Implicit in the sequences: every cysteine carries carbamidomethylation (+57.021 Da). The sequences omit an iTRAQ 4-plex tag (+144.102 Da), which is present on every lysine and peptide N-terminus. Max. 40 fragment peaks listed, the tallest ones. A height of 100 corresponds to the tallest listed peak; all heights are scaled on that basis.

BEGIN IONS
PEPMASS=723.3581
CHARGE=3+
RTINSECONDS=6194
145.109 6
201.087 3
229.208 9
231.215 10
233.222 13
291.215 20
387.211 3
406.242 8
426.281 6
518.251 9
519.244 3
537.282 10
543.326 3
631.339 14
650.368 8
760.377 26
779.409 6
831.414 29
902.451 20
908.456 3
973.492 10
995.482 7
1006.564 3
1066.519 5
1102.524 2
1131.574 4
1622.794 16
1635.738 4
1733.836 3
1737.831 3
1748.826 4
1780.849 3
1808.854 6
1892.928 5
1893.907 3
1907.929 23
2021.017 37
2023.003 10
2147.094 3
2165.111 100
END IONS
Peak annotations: 145.11 cleaved tag, 291.22 y(1), 387.21 b(2), 406.24 y(2), 518.25 b(3), 537.28 y(3), 631.34 b(4), 650.37 y(4), 760.38 b(5), 779.41 y(5), 831.41 b(6), 902.45 b(7), 908.46 y(6), 973.49 b(8), 995.48 y(7), 1066.52 y(8), 1102.52 b(9)
Best match: QNMIEAAAEASEELMDK - 0.90
Molecular formula: C84[13C]6H150N22[15N]2O33S2
Monoisotopic mass: 2167.0381 Da
Precursor mass error: +6.6 ppm
Explained intensity: 41%
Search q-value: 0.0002
Species: Neisseria gonorrhoeae
Observed mass: 2167.052 Da
Order not fixed by the main ion series: Q1-N2

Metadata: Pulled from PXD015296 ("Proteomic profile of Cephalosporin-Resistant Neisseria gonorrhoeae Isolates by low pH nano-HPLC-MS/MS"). organism=Neisseria gonorrhoeae. Sample details: material: cells; medium: GC agar; time: 20 h growth; extract: whole-cell lysate, tryptic peptides; itraq channels: reference strain ATCC 49226 (114) and three cephalosporin-resistant clinical isolates (115, 116, 117). The protease used was trypsin. Data were collected on Q Exactive.